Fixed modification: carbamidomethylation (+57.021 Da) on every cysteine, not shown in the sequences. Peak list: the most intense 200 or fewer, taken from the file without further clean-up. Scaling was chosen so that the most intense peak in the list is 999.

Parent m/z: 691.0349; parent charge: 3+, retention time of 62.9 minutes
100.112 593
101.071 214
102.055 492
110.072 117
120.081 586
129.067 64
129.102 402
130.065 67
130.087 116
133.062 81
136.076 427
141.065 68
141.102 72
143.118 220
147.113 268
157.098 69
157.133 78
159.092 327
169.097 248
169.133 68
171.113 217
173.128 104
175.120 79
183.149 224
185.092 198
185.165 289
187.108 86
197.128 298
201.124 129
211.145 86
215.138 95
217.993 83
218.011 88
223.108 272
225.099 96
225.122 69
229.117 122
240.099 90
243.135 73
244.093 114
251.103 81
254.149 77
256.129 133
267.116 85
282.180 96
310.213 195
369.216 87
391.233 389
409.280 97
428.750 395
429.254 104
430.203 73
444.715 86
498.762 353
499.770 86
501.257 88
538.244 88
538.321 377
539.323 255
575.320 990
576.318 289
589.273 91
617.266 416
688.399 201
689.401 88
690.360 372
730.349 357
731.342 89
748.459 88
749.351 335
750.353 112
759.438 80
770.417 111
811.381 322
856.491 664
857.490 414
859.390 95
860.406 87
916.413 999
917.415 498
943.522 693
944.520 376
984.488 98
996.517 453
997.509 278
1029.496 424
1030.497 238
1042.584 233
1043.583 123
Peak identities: y1 +K 147.113 | y3 +PF 391.233 | y5 +PS 575.320 | y6 +L 688.399 | y7 +A 759.438 | y8 +P 856.491 | y8^2 428.750 | y9 +S 943.522 | y10 +V 1042.584 | b2 +SH 225.099 | b6 617.266 | b7 +I 730.349 | b8 +E 859.390 | b8^2 430.203 | b9 +G 916.413 | b10 +I 1029.496 | y1-H2O 129.102 | y1-NH3 130.087 | a6 589.273 | PA-CO internal 141.102 | GI-CO internal 143.118 | SP-CO internal 157.098 | PA internal 169.097 | GI internal 171.113 | LP-CO internal 183.149 | SP internal 185.092 | VS internal 187.108 | LP internal 211.145 | IE-CO internal 215.138 | IE-H2O internal 225.122 | IE internal 243.135 | SPA internal 256.129 | PAL internal 282.180 | Imm-E 102.055 | Imm-H 110.072 | Imm-F 120.081 | y8^2 isotope 429.254 | y5 isotope 576.318 | y6 isotope 689.401 | y8 isotope 857.490 | b9 isotope 917.415 | y9 isotope 944.520 | b10 isotope 1030.497 | y10 isotope 1043.583
Rank 1: SHSTGFIEGIVSPALPSPFK [0.99]
Mods: none | Elemental formula: C96H147N23O28 | Error: +2.1 ppm | Bond coverage: 13 of 19 | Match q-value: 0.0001 | Protein's organism: Mus musculus | Measured neutral mass: 2070.083 Da | Residues the ladder does not order: S1-H2, S3-F6, P16-S17, P18-F19

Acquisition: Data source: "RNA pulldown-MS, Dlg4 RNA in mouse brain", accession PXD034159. The sample was obtained from Mus musculus. Conditions of this sample: material: brain lysate; extract: RNA pulldown eluate (biotin elution). Protease used: trypsin. Data acquired on Q Exactive HF.